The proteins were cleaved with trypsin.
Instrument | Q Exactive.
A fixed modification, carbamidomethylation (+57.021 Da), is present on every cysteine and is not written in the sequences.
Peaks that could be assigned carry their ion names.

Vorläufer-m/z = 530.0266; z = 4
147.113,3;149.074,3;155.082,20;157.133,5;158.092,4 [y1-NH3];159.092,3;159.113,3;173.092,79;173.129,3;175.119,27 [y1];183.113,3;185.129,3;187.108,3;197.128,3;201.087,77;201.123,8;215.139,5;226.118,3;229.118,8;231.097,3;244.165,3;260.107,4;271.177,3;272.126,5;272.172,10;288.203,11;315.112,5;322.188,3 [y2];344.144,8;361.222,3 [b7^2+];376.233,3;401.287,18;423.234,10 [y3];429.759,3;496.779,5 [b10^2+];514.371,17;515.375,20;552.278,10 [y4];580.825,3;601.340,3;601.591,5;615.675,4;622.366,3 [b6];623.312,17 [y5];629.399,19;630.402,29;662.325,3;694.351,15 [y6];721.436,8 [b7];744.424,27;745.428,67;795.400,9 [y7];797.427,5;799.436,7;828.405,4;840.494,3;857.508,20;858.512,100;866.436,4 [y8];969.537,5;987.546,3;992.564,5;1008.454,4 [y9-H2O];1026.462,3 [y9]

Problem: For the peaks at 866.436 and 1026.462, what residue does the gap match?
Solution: gap=160.026; residue=cysteine (C) with carbamidomethylation; residue mass=160.031

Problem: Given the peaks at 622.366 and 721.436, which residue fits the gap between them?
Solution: The match is valine (V): gap 99.070, residue mass 99.068.

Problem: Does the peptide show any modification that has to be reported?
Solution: No, there is none to report.

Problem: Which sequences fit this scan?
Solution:
#1 KHGVLSVVDGVCATAAETFR: 99%
Likely interfering peptide: AELDDILLR, 2+, precursor 529.30. Ions: 201.087: b2; 288.203: y2; 401.287: y3; 514.371: y4; 629.399: y5; 744.424: y6; 857.508: y7